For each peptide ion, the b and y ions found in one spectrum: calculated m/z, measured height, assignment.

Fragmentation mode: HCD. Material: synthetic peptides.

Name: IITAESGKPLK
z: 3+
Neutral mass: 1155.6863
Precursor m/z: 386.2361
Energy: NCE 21
# mass, Abundance, annotation
147.113, 28, y1
227.175, 121, b2
260.197, 4, y2
315.203, 13, y6^2
357.250, 38, y3
379.724, 61, y7^2
415.243, 88, y8^2
465.766, 1000, y9^2
522.308, 270, y10^2
542.366, 26, y5
629.398, 104, y6
758.441, 158, y7
829.478, 55, y8
930.525, 15, y9

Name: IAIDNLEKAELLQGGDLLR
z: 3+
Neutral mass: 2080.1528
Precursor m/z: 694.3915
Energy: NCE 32
# mass, Abundance, annotation
175.119, 143, y1
185.128, 454, b2
288.203, 62, y2
298.213, 40, b3
379.711, 31, y7^2
401.287, 216, y3
413.239, 42, b4
436.253, 24, y8^2
449.256, 11, b8^2
484.774, 24, b9^2
516.314, 39, y4
527.282, 78, b5
549.295, 65, b10^2
573.336, 152, y5
605.838, 34, b11^2
630.357, 1000, y6
640.366, 38, b6
656.883, 96, y12^2
662.380, 4, b12^2
721.404, 68, y13^2
758.416, 710, y7
769.409, 43, b7
777.946, 39, y14^2
834.968, 108, y15^2
871.500, 334, y8
892.481, 244, y16^2
897.486, 25, b17^2
897.504, 25, b8
949.023, 220, y17^2
968.541, 55, b9
984.542, 296, y18^2
1097.584, 196, b10
1113.626, 120, y10
1184.663, 172, y11
1210.668, 128, b11
1312.758, 64, y12
1323.752, 18, b12
1441.801, 36, y13
1554.885, 6, y14

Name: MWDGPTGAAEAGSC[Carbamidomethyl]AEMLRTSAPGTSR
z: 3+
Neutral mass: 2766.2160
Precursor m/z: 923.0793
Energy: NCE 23
# mass, Abundance, annotation
175.119, 53, y1
318.127, 940, b2
433.154, 490, b3
490.175, 371, b4
517.273, 87, y5
588.811, 111, y11^2
688.276, 153, b6
745.297, 145, b7
768.867, 70, y14^2
812.383, 132, y15^2
816.334, 265, b8
840.893, 666, y16^2
876.412, 777, y17^2
887.372, 180, b9
940.933, 688, y18^2
976.452, 1000, y19^2
1011.970, 400, y20^2
1016.414, 88, b10
1040.481, 646, y21^2
1087.451, 70, b11
1091.005, 152, y22^2
1139.531, 477, y23^2
1168.042, 575, y24^2
1225.555, 844, y25^2

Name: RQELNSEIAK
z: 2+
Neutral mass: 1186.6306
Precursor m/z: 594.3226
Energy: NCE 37
# mass, Abundance, annotation
147.113, 281, y1
218.150, 355, y2
285.167, 18, b2
321.172, 24, b5^2
331.234, 76, y3
364.688, 80, b6^2
414.210, 70, b3
429.209, 14, b7^2
460.277, 10, y4
485.751, 3, b8^2
527.294, 74, b4
547.309, 10, y5
641.337, 161, b5
661.352, 8, y6
728.369, 186, b6
774.436, 8, y7
857.411, 1000, b7
903.478, 6, y8
970.495, 174, b8
1031.537, 6, y9
1041.532, 116, b9

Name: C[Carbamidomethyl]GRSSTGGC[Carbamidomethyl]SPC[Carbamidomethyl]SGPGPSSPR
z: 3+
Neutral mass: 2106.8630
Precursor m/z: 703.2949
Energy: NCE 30
# mass, Abundance, annotation
272.148, 72, y5^2
272.172, 253, y2
349.185, 525, y7^2
359.204, 152, y3
377.696, 123, y8^2
421.212, 43, y9^2
461.193, 73, b4
462.177, 59, b9^2
501.227, 38, y10^2
505.693, 154, b10^2
543.289, 309, y5
549.753, 1000, y11^2
554.219, 59, b11^2
593.269, 108, y12^2
600.310, 213, y6
649.272, 64, b6
673.285, 59, y13^2
677.750, 71, b13^2
697.363, 713, y7
754.384, 852, y8
763.315, 152, b8
841.416, 695, y9
923.346, 216, b9
1001.447, 217, y10
1010.378, 735, b10
1098.500, 620, y11
1185.532, 63, y12
1354.493, 73, b13
1411.515, 132, b14

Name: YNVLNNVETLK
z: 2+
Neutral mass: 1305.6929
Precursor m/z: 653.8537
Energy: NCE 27
# mass, Abundance, annotation
147.113, 119, y1
260.197, 71, y2
278.114, 1000, b2
361.245, 139, y3
377.182, 399, b3
490.287, 112, y4
589.356, 56, y5
703.398, 133, y6
817.441, 520, y7
930.525, 701, y8
1029.594, 364, y9
1143.637, 51, y10